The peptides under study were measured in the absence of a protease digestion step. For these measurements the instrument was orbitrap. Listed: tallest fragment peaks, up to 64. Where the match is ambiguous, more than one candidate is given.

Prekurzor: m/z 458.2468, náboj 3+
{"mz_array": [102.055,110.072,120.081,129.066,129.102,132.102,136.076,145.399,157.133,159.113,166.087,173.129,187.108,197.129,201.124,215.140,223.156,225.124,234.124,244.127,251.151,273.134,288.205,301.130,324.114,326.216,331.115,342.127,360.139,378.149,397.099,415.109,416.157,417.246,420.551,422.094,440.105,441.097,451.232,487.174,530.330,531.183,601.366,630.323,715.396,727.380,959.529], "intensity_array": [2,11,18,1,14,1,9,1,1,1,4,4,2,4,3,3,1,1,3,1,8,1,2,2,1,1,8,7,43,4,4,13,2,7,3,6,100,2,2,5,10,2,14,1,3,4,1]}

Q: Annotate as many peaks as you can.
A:
  132.102 y1
  288.205 y2
  417.246 y3
  530.330 y4
  601.366 y5
  630.323 y10^2
  420.551 y10^3
  251.151 b2
  223.156 a2
  102.055 imm. E
  110.072 imm. H
  136.076 imm. Y

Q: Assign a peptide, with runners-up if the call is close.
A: IHYDDKAIERL
Confidence: confident, 99%